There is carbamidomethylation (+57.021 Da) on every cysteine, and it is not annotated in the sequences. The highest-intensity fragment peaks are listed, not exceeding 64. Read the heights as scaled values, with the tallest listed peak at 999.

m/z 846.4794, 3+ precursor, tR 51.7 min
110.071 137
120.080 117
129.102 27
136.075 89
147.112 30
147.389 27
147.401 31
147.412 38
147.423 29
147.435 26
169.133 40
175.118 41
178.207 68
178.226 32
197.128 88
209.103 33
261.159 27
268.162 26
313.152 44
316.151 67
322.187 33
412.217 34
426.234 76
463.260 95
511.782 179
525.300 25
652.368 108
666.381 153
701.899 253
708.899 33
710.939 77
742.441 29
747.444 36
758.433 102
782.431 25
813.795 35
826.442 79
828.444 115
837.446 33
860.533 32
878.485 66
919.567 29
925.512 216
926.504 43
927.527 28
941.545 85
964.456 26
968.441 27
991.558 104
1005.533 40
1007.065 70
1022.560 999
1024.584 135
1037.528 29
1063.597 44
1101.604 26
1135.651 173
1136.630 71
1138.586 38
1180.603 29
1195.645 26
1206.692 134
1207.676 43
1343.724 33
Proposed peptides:
* VPSQIMGLVVVAHALPPPTINEVR: near certain
Mods: none
Chemical formula: C115H193N31O31S
Theoretical neutral mass: 2536.4199 Da
Mass error: -1.4 ppm
Backbone bonds with an ion: 14 of 23
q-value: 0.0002
Precursor neutral mass: 2536.416 Da
Order not shown by the fragments: V1-P2, S3-Q4, G7-L8, V11-A12, P18-V23
What each peak is:
110.071,H immonium
169.133,a2
175.118,y1
197.128,b2
209.103,int(AH)
313.152,int(PSQ)
322.187,int(HAL)
412.217,b4
426.234,int(PSQI)
463.260,y8^2
511.782,y9^2
525.300,b5
666.381,b13^2
701.899,b14^2
758.433,b15^2
826.442,b8
828.444,y7
925.512,b9
926.504,b9 M+1
941.545,y18^2
1005.533,y9-17
1007.065,y19^2
1022.560,y9
1024.584,b10
1063.597,y20^2
1135.651,y10
1206.692,y11
1207.676,y11 M+1
1343.724,y12

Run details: Recorded for this sample: run type: standard; material: synthetic tryptic peptide pool. Instrument used: Orbitrap Fusion ETD. Fragmentation used: HCD. Material: synthetic peptides.